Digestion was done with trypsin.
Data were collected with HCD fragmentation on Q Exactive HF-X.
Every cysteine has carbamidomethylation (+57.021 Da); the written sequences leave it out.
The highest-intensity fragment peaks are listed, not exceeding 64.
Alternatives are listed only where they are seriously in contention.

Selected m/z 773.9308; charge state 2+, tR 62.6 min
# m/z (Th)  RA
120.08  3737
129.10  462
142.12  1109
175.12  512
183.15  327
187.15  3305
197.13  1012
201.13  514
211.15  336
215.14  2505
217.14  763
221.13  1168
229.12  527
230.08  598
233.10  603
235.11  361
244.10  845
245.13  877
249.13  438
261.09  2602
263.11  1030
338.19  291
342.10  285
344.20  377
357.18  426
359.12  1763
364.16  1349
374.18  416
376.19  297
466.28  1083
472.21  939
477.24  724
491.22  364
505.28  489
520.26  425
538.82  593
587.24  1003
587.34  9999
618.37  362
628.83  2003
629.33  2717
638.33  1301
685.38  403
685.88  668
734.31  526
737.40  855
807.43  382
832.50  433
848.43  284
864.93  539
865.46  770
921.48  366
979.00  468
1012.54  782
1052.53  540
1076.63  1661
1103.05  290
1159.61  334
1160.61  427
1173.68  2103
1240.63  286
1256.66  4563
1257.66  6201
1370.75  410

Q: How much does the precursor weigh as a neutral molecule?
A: From (m/z − 1.00728) × 2 we get 1545.847 Da.

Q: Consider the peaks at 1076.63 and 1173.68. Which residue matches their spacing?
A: Observed 97.05, residue mass 97.05, matched to proline (P).

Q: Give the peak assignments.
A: 120.08: immonium F, 175.12: y(1), 233.10: a(2), 261.09: b(2), 374.18: b(3), 505.28: y(5), 538.82: y(10) 2+, 587.34: y(11) 2+, 618.37: y(6), 832.50: y(8), 1076.63: y(10), 1173.68: y(11)

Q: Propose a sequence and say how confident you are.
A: MELPPFTLIGATTR
Estimated confidence: 99%

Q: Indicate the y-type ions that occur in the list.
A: y1, y5, y6, y8, y10 and y11.

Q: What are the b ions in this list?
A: b2 and b3.

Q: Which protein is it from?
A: Holliday junction branch migration complex subunit RuvB (ruvB, A0A1D2KC19, Brochothrix thermosphacta), residues 148 to 161.